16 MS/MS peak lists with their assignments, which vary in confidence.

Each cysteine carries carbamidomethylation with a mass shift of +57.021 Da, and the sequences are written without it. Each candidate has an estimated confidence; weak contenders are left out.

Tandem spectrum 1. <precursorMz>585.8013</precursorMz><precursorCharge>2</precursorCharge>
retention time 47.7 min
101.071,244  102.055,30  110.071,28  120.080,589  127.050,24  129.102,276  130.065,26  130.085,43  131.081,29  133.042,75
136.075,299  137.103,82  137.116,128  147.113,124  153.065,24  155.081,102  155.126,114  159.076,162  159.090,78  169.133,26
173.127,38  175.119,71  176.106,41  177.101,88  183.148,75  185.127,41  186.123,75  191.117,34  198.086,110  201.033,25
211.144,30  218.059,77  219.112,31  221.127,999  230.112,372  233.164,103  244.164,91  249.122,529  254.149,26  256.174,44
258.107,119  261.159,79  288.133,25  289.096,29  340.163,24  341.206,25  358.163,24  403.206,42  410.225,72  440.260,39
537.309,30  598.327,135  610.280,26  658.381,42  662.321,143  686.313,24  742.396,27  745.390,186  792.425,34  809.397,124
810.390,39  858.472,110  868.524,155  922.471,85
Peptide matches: {"TFLFSATM[+15.9949]TK[+8.0142]": "very high"}
Interpreted peaks:
* 120.080 = imm(F)
* 137.116 = y1-H2O
* 155.126 = y1
* 221.127 = a2
* 249.122 = b2
* 256.174 = y2
* 403.206 = y3
* 440.260 = y4-CH4SO
* 598.327 = y6-CH4SO
* 662.321 = y6
* 745.390 = y7-CH4SO
* 809.397 = y7
* 858.472 = y8-CH4SO
* 922.471 = y8

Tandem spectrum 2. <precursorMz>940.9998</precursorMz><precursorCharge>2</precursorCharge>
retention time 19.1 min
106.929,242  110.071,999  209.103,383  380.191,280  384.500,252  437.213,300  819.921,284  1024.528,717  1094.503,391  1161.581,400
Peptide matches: {"IEHGALVHHSGTITCLK[+8.0142]": "high"}
Interpreted peaks:
* 110.071 = imm(H)
* 380.191 = b3
* 437.213 = b4
* 819.921 = y15^2
* 1024.528 = y9
* 1161.581 = y10

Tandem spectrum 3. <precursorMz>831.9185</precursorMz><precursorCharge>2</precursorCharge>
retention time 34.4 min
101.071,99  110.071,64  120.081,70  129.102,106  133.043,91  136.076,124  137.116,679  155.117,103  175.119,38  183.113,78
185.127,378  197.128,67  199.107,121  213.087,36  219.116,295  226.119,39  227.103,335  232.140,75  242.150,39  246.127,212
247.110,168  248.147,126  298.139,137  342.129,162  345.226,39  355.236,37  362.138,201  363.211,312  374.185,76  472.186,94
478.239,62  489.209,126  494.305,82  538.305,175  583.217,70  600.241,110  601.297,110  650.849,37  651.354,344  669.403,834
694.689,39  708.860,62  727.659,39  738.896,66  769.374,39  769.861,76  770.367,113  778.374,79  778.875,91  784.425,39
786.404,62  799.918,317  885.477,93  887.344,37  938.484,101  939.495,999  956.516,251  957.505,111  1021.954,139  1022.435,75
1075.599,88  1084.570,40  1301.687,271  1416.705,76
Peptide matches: {"M[+15.9949]VDPEK[+8.0142]PQLGMIDR[+10.0083]": "moderate"}
Interpreted peaks:
* 101.071 = imm(Q)
* 183.113 = b2-CH4SO
* 185.127 = y1
* 219.116 = a2
* 247.110 = b2
* 298.139 = b3-CH4SO
* 342.129 = int. DPE
* 362.138 = b3
* 363.211 = int. PEK[+8.0142]
* 478.239 = int. DPEK[+8.0142]
* 538.305 = y9^2
* 601.297 = y5
* 651.354 = y11^2
* 708.860 = y12^2
* 799.918 = p-CH4SO^2
* 939.495 = y8
* 1075.599 = y9
* 1301.687 = y11
* 1416.705 = y12

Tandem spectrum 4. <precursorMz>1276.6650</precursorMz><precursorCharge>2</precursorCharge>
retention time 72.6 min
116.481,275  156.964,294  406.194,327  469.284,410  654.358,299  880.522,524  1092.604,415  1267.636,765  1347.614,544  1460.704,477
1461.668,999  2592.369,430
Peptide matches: {"ER[+10.0083]QQFEGYGLEIPDILNASNLK[+8.0142]": "low"}
Interpreted peaks:
* 469.284 = y4
* 654.358 = y6
* 880.522 = y8
* 1092.604 = y10
* 1267.636 = p-H2O^2
* 1347.614 = b11
* 1460.704 = b12

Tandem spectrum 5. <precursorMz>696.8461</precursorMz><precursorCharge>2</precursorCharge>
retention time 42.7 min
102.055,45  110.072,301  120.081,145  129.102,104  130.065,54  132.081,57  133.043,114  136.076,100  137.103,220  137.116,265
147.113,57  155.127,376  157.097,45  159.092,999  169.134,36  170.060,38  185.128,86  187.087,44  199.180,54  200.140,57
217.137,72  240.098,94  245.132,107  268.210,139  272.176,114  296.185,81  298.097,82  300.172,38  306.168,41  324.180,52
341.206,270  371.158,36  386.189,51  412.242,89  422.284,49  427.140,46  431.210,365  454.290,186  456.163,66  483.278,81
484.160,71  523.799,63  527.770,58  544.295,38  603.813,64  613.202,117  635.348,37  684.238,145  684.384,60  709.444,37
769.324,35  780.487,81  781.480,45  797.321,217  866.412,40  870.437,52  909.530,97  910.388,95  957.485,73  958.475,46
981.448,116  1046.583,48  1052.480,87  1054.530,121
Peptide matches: {"ADCHEALLAAWK[+8.0142]": "very high"}
Interpreted peaks:
* 102.055 = imm(E)
* 110.072 = imm(H)
* 133.043 = imm(C(cam))
* 137.116 = y1-H2O
* 155.127 = y1
* 159.092 = imm(W)
* 185.128 = int. AL
* 298.097 = int. CH
* 324.180 = y2-NH3
* 341.206 = y2
* 412.242 = y3
* 427.140 = int. CHE
* 456.163 = a4
* 483.278 = y4
* 484.160 = b4
* 523.799 = y9^2
* 603.813 = y10^2
* 613.202 = b5
* 684.238 = b6
* 709.444 = y6
* 769.324 = a7
* 780.487 = y7
* 797.321 = b7
* 909.530 = y8
* 981.448 = b9
* 1046.583 = y9
* 1052.480 = b10

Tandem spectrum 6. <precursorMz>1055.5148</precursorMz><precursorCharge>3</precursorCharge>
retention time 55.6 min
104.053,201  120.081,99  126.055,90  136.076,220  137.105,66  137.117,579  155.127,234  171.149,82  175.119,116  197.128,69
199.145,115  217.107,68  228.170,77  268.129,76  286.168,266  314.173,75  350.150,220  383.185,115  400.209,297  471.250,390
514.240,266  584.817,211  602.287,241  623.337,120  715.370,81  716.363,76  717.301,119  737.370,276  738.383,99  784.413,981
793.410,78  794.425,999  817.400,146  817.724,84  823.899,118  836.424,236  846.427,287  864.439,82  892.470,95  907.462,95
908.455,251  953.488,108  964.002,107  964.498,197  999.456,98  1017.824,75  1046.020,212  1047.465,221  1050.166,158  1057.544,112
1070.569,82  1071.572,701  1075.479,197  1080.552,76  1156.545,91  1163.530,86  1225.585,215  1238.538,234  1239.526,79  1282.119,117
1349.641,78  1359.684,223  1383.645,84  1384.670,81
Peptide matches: {"DK[+8.0142]FDGR[+10.0083]PTK[+8.0142]PPPNSYSLYCAELMANMK[+8.0142]": "very high"}
Interpreted peaks:
* 104.053 = imm(M)
* 120.081 = imm(F)
* 136.076 = imm(Y)
* 137.117 = y1-H2O
* 155.127 = y1
* 286.168 = y2
* 383.185 = y3-NH3
* 400.209 = y3
* 471.250 = y4
* 514.240 = b4
* 584.817 = b10^2
* 602.287 = y5
* 715.370 = y6
* 737.370 = b6
* 817.400 = b7-NH3
* 907.462 = b16^2
* 964.002 = b17^2
* 964.498 = b17^2 iso1
* 1047.465 = y18^2
* 1071.572 = b9
* 1075.479 = y9
* 1225.585 = b21^2
* 1238.538 = y10
* 1282.119 = b22^2
* 1383.645 = y24^2

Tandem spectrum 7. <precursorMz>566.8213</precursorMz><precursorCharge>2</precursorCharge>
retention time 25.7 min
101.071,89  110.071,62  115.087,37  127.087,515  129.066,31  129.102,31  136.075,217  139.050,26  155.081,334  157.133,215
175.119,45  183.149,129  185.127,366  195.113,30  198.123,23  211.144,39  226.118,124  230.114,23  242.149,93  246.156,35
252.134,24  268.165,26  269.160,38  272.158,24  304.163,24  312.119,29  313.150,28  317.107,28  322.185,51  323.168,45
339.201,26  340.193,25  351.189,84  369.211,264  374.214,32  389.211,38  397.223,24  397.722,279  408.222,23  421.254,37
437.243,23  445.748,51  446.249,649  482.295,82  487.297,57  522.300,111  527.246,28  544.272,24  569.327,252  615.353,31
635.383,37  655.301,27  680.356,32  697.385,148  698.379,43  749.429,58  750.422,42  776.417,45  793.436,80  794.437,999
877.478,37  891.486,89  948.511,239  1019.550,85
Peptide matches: {"LAGPPQSLPSR[+10.0083]": "very high"}
Interpreted peaks:
* 101.071 = imm(Q)
* 127.087 = int. GP-CO
* 129.066 = int. AG
* 155.081 = int. GP
* 157.133 = a2
* 183.149 = int. LP-CO
* 185.127 = b2
* 195.113 = int. PP
* 198.123 = int. PQ-CO
* 211.144 = int. LP
* 226.118 = int. PQ
* 242.149 = b3
* 252.134 = int. GPP
* 272.158 = y2
* 313.150 = int. PQS
* 323.168 = int. PPQ
* 339.201 = b4
* 340.193 = y6-H2O^2
* 369.211 = y3
* 389.211 = y7-NH3^2
* 397.722 = y7^2
* 437.243 = y8-H2O^2
* 446.249 = y8^2
* 482.295 = y4
* 569.327 = y5
* 680.356 = y6-NH3
* 697.385 = y6
* 794.437 = y7
* 891.486 = y8
* 948.511 = b10
* 1019.550 = y10

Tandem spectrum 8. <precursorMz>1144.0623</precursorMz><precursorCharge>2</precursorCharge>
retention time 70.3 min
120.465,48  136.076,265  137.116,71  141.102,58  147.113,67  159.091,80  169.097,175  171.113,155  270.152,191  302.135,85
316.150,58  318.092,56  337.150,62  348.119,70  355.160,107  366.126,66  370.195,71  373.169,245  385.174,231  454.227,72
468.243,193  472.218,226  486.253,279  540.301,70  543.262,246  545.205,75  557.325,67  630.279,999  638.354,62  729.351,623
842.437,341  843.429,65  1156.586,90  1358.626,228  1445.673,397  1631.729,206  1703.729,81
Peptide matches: {"LGISDVAWSSDSNLLVSASDDK[+8.0142]": "very high"}
Interpreted peaks:
* 137.116 = y1-H2O
* 159.091 = imm(W)
* 171.113 = b2
* 270.152 = y2
* 302.135 = int. SDV
* 316.150 = int. ISD
* 318.092 = int. SDD
* 373.169 = int. GISD
* 385.174 = y3
* 468.243 = b5-H2O
* 472.218 = y4
* 486.253 = b5
* 630.279 = y6
* 638.354 = b7-H2O
* 729.351 = y7
* 842.437 = b8
* 1156.586 = y11
* 1358.626 = y13
* 1445.673 = b14
* 1631.729 = y15

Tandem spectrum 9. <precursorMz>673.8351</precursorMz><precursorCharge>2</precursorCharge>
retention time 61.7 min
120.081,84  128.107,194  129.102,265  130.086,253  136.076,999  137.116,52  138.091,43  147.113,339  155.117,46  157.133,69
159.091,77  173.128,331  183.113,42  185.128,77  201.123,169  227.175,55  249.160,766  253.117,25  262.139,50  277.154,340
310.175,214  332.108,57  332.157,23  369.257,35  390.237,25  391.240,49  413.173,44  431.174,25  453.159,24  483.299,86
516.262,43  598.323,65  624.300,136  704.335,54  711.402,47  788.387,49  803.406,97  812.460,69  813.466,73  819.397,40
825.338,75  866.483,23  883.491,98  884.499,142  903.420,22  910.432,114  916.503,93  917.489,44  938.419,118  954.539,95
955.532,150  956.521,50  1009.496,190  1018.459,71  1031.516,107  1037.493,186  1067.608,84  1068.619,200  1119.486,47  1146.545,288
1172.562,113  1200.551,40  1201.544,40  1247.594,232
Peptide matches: unidentified

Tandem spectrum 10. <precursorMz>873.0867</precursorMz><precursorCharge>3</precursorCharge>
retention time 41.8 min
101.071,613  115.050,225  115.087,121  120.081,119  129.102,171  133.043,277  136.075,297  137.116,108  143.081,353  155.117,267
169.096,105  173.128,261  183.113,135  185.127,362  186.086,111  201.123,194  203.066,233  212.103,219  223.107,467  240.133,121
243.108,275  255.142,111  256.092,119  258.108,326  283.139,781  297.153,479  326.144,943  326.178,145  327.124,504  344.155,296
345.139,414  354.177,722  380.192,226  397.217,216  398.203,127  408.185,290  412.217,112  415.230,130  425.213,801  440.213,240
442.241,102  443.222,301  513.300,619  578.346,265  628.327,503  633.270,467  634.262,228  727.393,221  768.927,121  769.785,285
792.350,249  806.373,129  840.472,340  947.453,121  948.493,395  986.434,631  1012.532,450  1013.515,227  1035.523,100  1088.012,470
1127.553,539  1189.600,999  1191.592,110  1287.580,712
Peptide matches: {"GGQTVPGQAPLCFDPGSPASDK[+8.0142]TEGK[+8.0142]": "high"}
Interpreted peaks:
* 101.071 = imm(Q)
* 115.050 = b2
* 120.081 = imm(F)
* 133.043 = imm(C(cam))
* 137.116 = y1-H2O
* 243.108 = b3
* 283.139 = int. PGQ
* 297.153 = int. QAP
* 326.144 = b4-H2O
* 344.155 = b4
* 354.177 = int. PGQA
* 415.230 = a5
* 425.213 = b5-H2O
* 442.241 = y4
* 443.222 = b5
* 578.346 = y5
* 633.270 = int. PLCFD
* 948.493 = y9
* 1035.523 = y10
* 1088.012 = y21^2
* 1189.600 = y12

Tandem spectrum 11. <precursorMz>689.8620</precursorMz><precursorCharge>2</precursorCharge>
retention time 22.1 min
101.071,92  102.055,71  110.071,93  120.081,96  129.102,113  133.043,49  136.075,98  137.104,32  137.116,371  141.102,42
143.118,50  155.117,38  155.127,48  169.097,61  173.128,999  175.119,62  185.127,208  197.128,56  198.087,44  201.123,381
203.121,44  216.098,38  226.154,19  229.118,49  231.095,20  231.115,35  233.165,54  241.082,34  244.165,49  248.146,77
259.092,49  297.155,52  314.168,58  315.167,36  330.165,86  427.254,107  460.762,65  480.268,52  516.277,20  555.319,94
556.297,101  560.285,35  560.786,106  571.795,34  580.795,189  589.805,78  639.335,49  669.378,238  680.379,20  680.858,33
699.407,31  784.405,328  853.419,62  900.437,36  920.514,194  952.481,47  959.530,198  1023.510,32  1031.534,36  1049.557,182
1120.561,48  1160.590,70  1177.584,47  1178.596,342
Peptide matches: {"TVEEK[+8.0142]DLEIER[+10.0083]": "very high"}
Interpreted peaks:
* 102.055 = imm(E)
* 173.128 = a2
* 185.127 = y1
* 201.123 = b2
* 229.118 = int. VE
* 231.095 = int. EE-CO
* 241.082 = int. EE-H2O
* 259.092 = int. EE
* 314.168 = y2
* 330.165 = b3
* 427.254 = y3
* 460.762 = y7^2
* 516.277 = y8-H2O^2
* 556.297 = y4
* 580.795 = y9-H2O^2
* 589.805 = y9^2
* 639.335 = y10^2
* 669.378 = y5
* 680.858 = p-H2O^2
* 784.405 = y6
* 920.514 = y7
* 952.481 = b8
* 1031.534 = y8-H2O
* 1049.557 = y8
* 1160.590 = y9-H2O
* 1177.584 = b10-NH3
* 1178.596 = y9

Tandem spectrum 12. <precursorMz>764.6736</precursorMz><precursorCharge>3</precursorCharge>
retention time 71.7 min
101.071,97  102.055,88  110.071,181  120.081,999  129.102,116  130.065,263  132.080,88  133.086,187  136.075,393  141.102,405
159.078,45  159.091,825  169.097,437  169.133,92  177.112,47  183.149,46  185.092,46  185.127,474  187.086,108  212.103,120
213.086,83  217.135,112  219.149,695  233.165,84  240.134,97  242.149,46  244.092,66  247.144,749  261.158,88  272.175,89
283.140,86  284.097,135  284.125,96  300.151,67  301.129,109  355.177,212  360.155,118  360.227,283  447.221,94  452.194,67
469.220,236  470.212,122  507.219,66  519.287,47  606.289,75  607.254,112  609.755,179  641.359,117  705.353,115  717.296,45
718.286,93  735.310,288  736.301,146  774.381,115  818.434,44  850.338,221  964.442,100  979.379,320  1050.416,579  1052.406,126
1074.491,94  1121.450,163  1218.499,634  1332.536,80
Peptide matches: {"VFLMDPAWNPAAEDQCFDR[+10.0083]": "very high"}
Interpreted peaks:
* 101.071 = imm(Q)
* 102.055 = imm(E)
* 120.081 = imm(F)
* 141.102 = int. PA-CO
* 159.091 = imm(W)
* 169.097 = int. PA
* 185.092 = int. DP-CO
* 185.127 = y1
* 212.103 = int. NP
* 213.086 = int. DP
* 219.149 = a2
* 233.165 = int. FL-CO
* 240.134 = int. PAA
* 244.092 = int. DQ
* 247.144 = b2
* 261.158 = int. FL
* 283.140 = int. NPA
* 284.125 = int. DPA
* 300.151 = y2
* 301.129 = int. WN
* 355.177 = int. PAW
* 360.155 = int. LMD
* 360.227 = b3
* 447.221 = y3
* 469.220 = int. PAWN
* 606.289 = b5
* 607.254 = y4
* 609.755 = y10^2
* 717.296 = y5-H2O
* 718.286 = y5-NH3
* 735.310 = y5
* 774.381 = b7
* 850.338 = y6
* 979.379 = y7
* 1050.416 = y8
* 1121.450 = y9
* 1218.499 = y10
* 1332.536 = y11

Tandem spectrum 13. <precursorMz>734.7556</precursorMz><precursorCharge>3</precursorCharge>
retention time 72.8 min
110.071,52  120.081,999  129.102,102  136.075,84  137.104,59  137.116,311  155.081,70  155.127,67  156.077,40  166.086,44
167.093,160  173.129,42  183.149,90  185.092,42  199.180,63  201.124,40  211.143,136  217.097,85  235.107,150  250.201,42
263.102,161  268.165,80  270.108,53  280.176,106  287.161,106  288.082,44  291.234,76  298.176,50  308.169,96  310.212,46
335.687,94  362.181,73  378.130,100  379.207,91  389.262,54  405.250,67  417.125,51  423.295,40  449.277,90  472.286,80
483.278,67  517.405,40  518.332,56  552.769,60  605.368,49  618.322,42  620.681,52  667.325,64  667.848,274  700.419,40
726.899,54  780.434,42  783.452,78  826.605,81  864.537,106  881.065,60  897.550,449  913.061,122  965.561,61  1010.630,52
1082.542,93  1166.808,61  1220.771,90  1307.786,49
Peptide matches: {"FDDPGLMLM[+15.9949]GFK[+8.0142]PLVLLK[+8.0142]K[+8.0142]": "low", "FDDPGLM[+15.9949]LMGFK[+8.0142]PLVLLK[+8.0142]K[+8.0142]": "very low"}
The doubt is over which residue is modified.
Interpreted peaks for the first candidate:
* 120.081 = imm(F)
* 137.116 = y1-H2O
* 155.127 = y1
* 235.107 = a2
* 263.102 = b2
* 268.165 = int. PGL
* 270.108 = int. DPG
* 291.234 = y2
* 310.212 = int. PLV
* 378.130 = b3
* 423.295 = int. PLVL
* 517.405 = y4
* 826.605 = y7
* 864.537 = y15^2
* 881.065 = y16-CH4SO^2
* 913.061 = y16^2
* 1166.808 = y10

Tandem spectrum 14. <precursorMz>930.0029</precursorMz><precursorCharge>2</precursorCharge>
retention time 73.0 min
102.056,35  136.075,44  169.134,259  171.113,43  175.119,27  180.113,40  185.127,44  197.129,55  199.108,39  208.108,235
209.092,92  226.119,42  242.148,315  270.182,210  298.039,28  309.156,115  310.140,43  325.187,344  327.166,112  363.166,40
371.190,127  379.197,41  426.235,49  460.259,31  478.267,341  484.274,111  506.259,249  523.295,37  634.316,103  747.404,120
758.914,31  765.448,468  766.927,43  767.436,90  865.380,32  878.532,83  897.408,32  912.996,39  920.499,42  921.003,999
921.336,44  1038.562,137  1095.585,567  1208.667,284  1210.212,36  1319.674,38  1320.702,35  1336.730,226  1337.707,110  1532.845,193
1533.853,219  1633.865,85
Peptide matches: {"QPTPVQLGCIPAILEGR[+10.0083]": "high"}
Interpreted peaks:
* 102.056 = imm(E)
* 169.134 = int. PV-CO
* 171.113 = int. LG
* 185.127 = y1
* 197.129 = int. PV
* 199.108 = int. PT
* 208.108 = b2-H2O
* 209.092 = b2-NH3
* 226.119 = b2
* 242.148 = y2
* 309.156 = b3-H2O
* 310.140 = b3-NH3
* 325.187 = int. PVQ
* 327.166 = b3
* 371.190 = y3
* 426.235 = int. TPVQ
* 484.274 = y4
* 506.259 = b5-NH3
* 634.316 = b6-NH3
* 747.404 = b7-NH3
* 765.448 = y7
* 766.927 = y14^2
* 878.532 = y8
* 921.003 = p-H2O^2
* 1038.562 = y9
* 1095.585 = y10
* 1208.667 = y11
* 1336.730 = y12
* 1532.845 = y14
* 1533.853 = y14 iso1

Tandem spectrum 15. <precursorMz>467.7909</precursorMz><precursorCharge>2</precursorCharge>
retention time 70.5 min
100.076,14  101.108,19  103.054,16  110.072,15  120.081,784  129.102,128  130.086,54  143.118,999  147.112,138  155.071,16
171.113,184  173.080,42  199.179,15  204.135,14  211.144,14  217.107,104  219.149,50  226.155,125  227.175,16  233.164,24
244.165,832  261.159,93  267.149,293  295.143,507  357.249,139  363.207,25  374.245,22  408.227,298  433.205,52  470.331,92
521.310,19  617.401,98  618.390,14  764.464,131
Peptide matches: {"AVFFLLPK": "very high"}
Interpreted peaks:
* 101.108 = imm(K)
* 120.081 = imm(F)
* 129.102 = y1-H2O
* 130.086 = y1-NH3
* 143.118 = a2
* 147.112 = y1
* 171.113 = b2
* 199.179 = int. LL-CO
* 211.144 = int. LP
* 226.155 = y2-H2O
* 227.175 = int. LL
* 233.164 = int. FL-CO
* 244.165 = y2
* 261.159 = int. FL
* 267.149 = int. FF-CO
* 295.143 = int. FF
* 357.249 = y3
* 374.245 = int. FLL
* 408.227 = int. FFL
* 470.331 = y4
* 521.310 = int. FFLL
* 617.401 = y5
* 764.464 = y6

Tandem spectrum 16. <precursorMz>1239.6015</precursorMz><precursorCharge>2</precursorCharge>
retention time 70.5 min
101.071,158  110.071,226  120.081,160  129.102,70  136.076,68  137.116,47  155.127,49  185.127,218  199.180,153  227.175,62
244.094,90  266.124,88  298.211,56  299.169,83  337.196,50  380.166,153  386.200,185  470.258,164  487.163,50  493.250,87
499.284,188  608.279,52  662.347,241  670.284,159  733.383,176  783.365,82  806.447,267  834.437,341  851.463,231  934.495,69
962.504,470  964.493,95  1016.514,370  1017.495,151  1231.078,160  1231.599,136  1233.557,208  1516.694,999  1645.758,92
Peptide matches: {"LLQDLGGHQPWGCPWAYLSNR[+10.0083]": "very high"}
Interpreted peaks:
* 101.071 = imm(Q)
* 110.071 = imm(H)
* 136.076 = imm(Y)
* 185.127 = y1
* 199.180 = a2
* 227.175 = b2
* 244.094 = int. QD
* 266.124 = int. HQ
* 299.169 = y2
* 380.166 = int. GGHQ
* 386.200 = y3
* 470.258 = b4
* 499.284 = y4
* 608.279 = y10-H2O^2
* 662.347 = y5
* 733.383 = y6
* 806.447 = a8
* 834.437 = b8
* 962.504 = b9
* 1016.514 = y8
* 1231.078 = p-NH3^2
* 1233.557 = y10
* 1516.694 = y12

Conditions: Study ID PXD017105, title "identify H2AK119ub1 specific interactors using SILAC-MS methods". The origin of the sample is Homo sapiens. Recorded for this sample: strain: HEK293T; material: nuclear extract pull-down; extract: mononucleosome pull-down, in-gel digest; bait: H2AK119ub1 mononucleosome and unmodified H2A mononucleosome mixed. enzyme=trypsin. Instrument and fragmentation method: Q Exactive, HCD.